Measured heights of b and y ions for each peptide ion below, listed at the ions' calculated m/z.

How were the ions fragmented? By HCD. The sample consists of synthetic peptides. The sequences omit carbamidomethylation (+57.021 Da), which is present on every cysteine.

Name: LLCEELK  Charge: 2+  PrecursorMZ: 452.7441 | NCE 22
m/z 147.113 (3) [y1]
m/z 227.175 (24) [b2]
m/z 260.197 (5) [y2]
m/z 339.660 (5) [y5^2+]
m/z 387.206 (3) [b3]
m/z 389.239 (1) [y3]
m/z 396.202 (7) [y6^2+]
m/z 516.249 (1) [b4]
m/z 518.282 (6) [y4]
m/z 645.291 (2) [b5]
m/z 678.313 (100) [y5]
m/z 758.375 (1) [b6]
m/z 791.397 (23) [y6]

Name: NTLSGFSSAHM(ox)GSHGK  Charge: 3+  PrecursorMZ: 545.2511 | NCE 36
m/z 147.113 (20) [y1]
m/z 204.134 (59) [y2]
m/z 216.098 (90) [b2]
m/z 329.182 (19) [b3]
m/z 341.193 (24) [y3]
m/z 385.174 (17) [y7^2+]
m/z 416.214 (3) [b4]
m/z 420.693 (9) [y8^2+]
m/z 428.225 (5) [y4]
m/z 464.209 (13) [y9^2+]
m/z 485.247 (35) [y5]
m/z 507.725 (50) [y10^2+]
m/z 581.259 (18) [y11^2+]
m/z 609.770 (53) [y12^2+]
m/z 632.282 (37) [y6]
m/z 653.286 (100) [y13^2+]
m/z 709.828 (21) [y14^2+]
m/z 769.341 (41) [y7]
m/z 840.378 (19) [y8]
m/z 927.410 (24) [y9]
m/z 1014.442 (32) [y10]

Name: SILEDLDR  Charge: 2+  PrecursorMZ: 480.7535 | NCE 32
m/z 175.119 (17) [y1]
m/z 201.123 (30) [b2]
m/z 290.146 (2) [y2]
m/z 314.207 (2) [b3]
m/z 380.695 (2) [y6^2+]
m/z 403.230 (20) [y3]
m/z 443.250 (1) [b4]
m/z 518.257 (30) [y4]
m/z 558.277 (1) [b5]
m/z 647.299 (42) [y5]
m/z 760.384 (100) [y6]
m/z 873.468 (1) [y7]